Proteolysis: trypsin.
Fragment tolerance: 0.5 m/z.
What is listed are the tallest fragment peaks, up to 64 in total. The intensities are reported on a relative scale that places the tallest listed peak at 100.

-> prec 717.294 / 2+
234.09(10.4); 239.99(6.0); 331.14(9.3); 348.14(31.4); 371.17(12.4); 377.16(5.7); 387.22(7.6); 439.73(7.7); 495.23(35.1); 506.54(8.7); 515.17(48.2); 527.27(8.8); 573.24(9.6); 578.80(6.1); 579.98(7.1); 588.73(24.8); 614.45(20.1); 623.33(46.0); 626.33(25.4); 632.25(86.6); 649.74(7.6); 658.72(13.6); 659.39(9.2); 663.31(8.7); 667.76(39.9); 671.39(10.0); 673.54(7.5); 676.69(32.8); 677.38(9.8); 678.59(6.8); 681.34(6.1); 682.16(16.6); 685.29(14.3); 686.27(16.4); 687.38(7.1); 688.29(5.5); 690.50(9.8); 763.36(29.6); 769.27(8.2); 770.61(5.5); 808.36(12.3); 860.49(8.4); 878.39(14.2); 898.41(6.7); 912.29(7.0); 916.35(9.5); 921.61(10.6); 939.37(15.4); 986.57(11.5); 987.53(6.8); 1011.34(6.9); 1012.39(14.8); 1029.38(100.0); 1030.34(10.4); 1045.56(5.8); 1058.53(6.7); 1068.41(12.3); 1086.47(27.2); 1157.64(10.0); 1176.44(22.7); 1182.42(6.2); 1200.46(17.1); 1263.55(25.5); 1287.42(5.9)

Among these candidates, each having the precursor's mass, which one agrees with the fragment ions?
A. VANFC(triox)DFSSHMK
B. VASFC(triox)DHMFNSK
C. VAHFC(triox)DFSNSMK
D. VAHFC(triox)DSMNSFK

Candidate B. For the b and y ions, the match counts are 5 for A, 20 for B, 5 for C and 9 for D.

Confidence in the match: fairly confident, 90%
Peak assignments:
234.09 → y_2
331.14 → y_3-17
348.14 → y_3
377.16 → a_4
387.22 → b_4-18
439.73 → y_7(2+)
495.23 → y_4
515.17 → y_8(2+)
588.73 → y_9(2+)
623.33 → y_10-18(2+)
626.33 → y_5
632.25 → y_10(2+)
667.76 → y_11(2+)
671.39 → b_6
763.36 → y_6
808.36 → b_7
878.39 → y_7
939.37 → b_8
1011.34 → y_8-18
1012.39 → y_8-17
1029.38 → y_8
1030.34 → y_8 iso1
1068.41 → b_9-18
1086.47 → b_9
1176.44 → y_9
1182.42 → b_10-18
1200.46 → b_10
1263.55 → y_10
1287.42 → b_11